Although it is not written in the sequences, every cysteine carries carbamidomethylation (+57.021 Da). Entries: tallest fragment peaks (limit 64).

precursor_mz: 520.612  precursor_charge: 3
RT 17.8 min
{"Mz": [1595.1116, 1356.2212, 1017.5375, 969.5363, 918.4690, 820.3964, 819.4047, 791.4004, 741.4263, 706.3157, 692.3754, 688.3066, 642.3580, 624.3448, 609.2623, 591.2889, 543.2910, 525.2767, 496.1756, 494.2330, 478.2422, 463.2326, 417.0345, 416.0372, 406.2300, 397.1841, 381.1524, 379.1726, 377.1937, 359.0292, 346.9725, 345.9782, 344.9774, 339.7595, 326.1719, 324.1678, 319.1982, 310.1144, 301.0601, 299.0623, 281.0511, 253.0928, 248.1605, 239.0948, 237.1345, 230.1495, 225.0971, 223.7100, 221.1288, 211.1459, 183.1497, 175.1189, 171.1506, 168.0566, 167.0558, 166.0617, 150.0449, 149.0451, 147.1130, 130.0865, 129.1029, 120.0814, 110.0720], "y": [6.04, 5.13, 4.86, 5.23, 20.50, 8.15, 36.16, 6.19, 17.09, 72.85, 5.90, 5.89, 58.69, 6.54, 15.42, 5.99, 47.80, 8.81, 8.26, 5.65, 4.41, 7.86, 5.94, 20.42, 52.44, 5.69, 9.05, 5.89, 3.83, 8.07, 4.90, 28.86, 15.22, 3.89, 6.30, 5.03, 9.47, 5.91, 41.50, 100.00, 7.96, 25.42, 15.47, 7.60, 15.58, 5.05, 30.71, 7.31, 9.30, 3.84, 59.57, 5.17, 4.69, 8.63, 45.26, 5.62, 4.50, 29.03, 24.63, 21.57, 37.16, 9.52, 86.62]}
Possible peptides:
* PIDHGADIVVHSATK 99%
Formula: C68H110N20O22 | Calculated monoisotopic mass: 1558.8104 Da | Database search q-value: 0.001 | Protein match: O-acetylhomoserine aminocarboxypropyltransferase (SMACR_02379, A0A8S8ZSU4) | Protein positions: 193-207 | Species: Sordaria macrospora | Order not shown by the fragments: P1-I2, G5-A6
Identified fragments: 147.11 y(1) +K, 248.16 y(2) +T, 319.20 y(3) +A, 406.23 y(4) +S, 543.29 y(5) +H, 642.36 y(6) +V, 741.43 y(7) +V, 969.54 y(9) +DI, 211.15 b(2) +PI, 326.17 b(3) +D, 463.23 b(4) +H, 591.29 b(6) +GA, 706.32 b(7) +D, 819.40 b(8) +I, 918.47 b(9) +V, 1017.54 b(10) +V, 129.10 y(1)-H2O, 130.09 y(1)-NH3, 230.15 y(2)-H2O, 525.28 y(5)-H2O, 624.34 y(6)-H2O, 688.31 b(7)-H2O, 183.15 a(2), 791.40 a(8), 225.10 int(HS), 237.13 int(VH), 253.09 int(DH), 310.11 int(DHG), 324.17 int(VHS), 381.15 int(DHGA), 397.18 int(HSAT), 110.07 Imm-H

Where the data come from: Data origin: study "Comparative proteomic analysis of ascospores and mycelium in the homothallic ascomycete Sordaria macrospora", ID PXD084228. Organism: Sordaria macrospora. Sample conditions: genotype: wild type; medium: SWG medium. The digest was prepared with trypsin. The mass spectrometer used was Q Exactive HF, with HCD as the fragmentation method.